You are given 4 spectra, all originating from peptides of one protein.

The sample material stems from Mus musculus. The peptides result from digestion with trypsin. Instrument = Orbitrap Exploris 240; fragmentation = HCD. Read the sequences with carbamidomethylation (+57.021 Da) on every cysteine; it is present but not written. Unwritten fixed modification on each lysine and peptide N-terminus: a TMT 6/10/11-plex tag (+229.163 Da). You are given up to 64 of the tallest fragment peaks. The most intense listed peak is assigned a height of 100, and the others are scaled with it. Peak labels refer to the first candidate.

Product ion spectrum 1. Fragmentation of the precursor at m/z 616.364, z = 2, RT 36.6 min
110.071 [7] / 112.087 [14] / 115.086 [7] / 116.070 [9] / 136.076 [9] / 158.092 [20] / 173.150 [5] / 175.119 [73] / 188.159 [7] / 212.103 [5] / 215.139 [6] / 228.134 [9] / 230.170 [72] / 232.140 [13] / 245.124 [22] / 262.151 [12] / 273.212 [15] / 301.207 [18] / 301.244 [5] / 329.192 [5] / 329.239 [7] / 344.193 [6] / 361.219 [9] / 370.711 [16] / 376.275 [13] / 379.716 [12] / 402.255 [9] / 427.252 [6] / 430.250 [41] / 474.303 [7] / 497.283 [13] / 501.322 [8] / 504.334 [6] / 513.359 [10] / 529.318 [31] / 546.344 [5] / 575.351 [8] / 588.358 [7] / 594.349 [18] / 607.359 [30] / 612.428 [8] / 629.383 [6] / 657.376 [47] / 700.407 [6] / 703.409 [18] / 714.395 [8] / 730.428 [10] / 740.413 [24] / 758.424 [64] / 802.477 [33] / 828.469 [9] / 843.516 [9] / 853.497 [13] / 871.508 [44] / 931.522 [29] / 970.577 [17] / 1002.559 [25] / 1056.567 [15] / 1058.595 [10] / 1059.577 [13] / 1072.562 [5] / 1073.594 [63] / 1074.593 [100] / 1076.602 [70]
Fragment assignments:
175.119,y1 +R
262.151,y2 +S
361.219,y3 +V
474.303,y4 +L
575.351,y5 +T
703.409,y6 +Q
802.477,y7 +V
931.522,y8 +E
301.207,b1 +A
430.250,b2 +E
529.318,b3 +V
657.376,b4 +Q
758.424,b5 +T
871.508,b6 +L
970.577,b7 +V
158.092,y1-NH3
245.124,y2-NH3
344.193,y3-NH3
740.413,b5-H2O
853.497,b6-H2O
273.212,a1
402.255,a2
501.322,a3
629.383,a4
730.428,a5
843.516,a6
607.359,precursor-H2O^2
215.139,TL internal
228.134,VQ internal
112.087,imm R-NH3
230.170,intact tag
Candidates, best first:
1. AEVQTLVSR | 99%

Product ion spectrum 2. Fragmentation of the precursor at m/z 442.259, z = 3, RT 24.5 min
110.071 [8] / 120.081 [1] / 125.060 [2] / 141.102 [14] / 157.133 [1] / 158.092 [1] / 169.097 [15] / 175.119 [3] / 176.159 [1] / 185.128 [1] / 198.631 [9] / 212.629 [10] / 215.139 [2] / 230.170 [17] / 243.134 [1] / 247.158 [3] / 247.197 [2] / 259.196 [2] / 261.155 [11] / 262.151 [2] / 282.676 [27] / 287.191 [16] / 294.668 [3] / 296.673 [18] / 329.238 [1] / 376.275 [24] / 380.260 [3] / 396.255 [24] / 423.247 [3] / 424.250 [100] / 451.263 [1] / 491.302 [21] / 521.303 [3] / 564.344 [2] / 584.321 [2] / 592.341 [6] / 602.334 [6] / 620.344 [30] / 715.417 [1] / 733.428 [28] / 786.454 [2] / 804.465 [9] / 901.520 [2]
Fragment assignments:
376.275,y1 +K
491.302,y2 +D
620.344,y3 +E
733.428,y4 +L
804.465,y5 +A
901.520,y6 +P
451.263,y6^2
287.191,b1 +G
424.250,b2 +H
212.629,b2^2
521.303,b3 +P
261.155,b3^2
592.341,b4 +A
296.673,b4^2
602.334,y3-H2O
715.417,y4-H2O
786.454,y5-H2O
259.196,a1
396.255,a2
564.344,a4
141.102,PA-CO internal
157.133,AL-CO internal
169.097,PA internal
185.128,AL internal
215.139,LE-CO internal
243.134,LE internal
110.071,imm H
230.170,intact tag
Candidates, best first:
1. GHPALEDK | 99%

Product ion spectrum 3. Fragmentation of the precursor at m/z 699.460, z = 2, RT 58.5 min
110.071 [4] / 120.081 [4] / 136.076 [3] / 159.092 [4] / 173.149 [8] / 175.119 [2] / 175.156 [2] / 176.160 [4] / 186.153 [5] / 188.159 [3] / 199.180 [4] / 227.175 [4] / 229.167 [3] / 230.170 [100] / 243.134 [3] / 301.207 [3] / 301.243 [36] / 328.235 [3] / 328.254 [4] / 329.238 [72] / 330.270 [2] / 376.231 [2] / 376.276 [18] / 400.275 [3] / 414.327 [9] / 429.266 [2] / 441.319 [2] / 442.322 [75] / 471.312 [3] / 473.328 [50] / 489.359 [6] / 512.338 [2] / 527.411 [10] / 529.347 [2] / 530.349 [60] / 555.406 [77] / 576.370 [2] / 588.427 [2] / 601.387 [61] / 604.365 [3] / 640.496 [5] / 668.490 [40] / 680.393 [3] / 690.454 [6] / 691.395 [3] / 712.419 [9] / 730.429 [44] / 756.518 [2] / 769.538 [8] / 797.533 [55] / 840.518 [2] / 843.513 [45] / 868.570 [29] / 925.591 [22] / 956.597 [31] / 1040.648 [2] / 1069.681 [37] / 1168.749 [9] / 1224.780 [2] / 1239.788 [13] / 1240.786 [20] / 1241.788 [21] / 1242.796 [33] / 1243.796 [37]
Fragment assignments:
376.276,y1 +K
473.328,y2 +P
530.349,y3 +G
601.387,y4 +A
730.429,y5 +E
843.513,y6 +L
956.597,y7 +L
1069.681,y8 +L
329.238,b1 +V
442.322,b2 +L
555.406,b3 +L
668.490,b4 +L
797.533,b5 +E
868.570,b6 +A
925.591,b7 +G
512.338,y3-H2O
712.419,y5-H2O
301.243,a1
414.327,a2
527.411,a3
640.496,a4
769.538,a5
690.454,precursor-H2O^2
199.180,LL-CO internal
227.175,LL internal
243.134,LE internal
230.170,intact tag
Candidates, best first:
1. VLLLEAGPK | 99%

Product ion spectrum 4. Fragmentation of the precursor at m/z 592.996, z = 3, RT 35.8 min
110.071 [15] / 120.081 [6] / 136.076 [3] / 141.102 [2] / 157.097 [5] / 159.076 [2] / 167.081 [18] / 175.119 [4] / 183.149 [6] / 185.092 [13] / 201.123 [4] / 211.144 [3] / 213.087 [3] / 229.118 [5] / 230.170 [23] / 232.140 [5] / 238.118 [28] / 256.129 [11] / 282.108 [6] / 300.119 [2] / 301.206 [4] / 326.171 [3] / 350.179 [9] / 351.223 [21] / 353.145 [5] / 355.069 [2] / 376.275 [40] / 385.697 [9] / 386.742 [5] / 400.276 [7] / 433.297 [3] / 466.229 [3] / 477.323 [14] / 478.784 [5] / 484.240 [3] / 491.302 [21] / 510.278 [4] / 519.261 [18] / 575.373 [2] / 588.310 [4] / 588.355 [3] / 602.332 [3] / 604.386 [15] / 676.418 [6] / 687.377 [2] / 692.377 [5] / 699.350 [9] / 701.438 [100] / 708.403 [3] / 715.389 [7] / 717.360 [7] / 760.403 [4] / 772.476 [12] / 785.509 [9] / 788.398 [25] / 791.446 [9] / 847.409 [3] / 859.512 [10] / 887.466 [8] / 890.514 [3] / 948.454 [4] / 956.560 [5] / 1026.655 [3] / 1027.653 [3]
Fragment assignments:
376.275,y1 +K
477.323,y2 +T
676.418,y4 +AQ
791.446,y5 +D
890.514,y6 +V
687.377,y11^2
519.261,b3 +SSD
717.360,b5 +PT
788.398,b6 +A
887.466,b7 +V
588.355,y3-NH3
699.350,b5-H2O
760.403,a6
282.108,SDP-H2O internal
300.119,SDP internal
230.170,intact tag
Candidates, best first:
1. SSDPTAVVDAQTK | 99%

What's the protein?
Choline dehydrogenase, mitochondrial (Chdh, Q8BJ64).

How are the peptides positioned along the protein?
VLLLEAGPK (69-77), AEVQTLVSR (258-266), SSDPTAVVDAQTK (523-535), GHPALEDK (575-582).

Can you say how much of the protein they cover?
Coverage 7% (39/596 residues).